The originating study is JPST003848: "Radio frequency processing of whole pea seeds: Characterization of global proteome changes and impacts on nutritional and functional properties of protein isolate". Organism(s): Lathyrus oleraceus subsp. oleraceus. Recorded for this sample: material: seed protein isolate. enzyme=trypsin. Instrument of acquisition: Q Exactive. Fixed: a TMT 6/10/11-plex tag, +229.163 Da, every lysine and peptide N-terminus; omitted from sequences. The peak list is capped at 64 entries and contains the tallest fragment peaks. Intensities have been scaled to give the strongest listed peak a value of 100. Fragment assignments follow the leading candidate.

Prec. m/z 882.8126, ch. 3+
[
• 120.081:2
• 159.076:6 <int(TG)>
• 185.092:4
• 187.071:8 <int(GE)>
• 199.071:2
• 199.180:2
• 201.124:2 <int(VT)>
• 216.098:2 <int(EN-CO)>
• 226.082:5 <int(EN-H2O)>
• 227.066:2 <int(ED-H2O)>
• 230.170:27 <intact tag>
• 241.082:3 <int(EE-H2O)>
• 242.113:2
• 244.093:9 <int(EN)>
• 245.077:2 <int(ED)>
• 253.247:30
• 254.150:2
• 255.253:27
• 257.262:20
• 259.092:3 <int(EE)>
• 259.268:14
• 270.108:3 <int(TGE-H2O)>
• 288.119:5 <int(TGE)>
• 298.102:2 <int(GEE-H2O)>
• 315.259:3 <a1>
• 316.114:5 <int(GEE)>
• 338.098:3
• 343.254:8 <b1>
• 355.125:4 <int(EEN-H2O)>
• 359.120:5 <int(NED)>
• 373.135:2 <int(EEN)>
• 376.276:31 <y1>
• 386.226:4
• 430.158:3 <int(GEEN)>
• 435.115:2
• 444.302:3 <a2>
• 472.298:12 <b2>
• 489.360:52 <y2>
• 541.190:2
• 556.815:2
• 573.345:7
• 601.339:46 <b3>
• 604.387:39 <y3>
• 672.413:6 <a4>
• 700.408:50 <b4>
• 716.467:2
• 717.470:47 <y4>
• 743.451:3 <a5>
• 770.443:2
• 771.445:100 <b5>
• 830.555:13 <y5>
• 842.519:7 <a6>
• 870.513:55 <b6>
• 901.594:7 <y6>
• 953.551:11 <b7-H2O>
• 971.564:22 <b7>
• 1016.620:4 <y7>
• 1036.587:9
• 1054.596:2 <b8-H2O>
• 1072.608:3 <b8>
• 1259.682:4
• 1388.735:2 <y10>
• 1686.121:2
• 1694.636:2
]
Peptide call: LEEVAVTTGEENEDAILDLK 99%
Modifications: only the fixed ones
Chemical formula: C109[13C]8H194N24[15N]2O42
Precursor mass error: +4.0 ppm
Cleavages seen: 16 of 19
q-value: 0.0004
Order taken from the database: G9-E10, E11-E13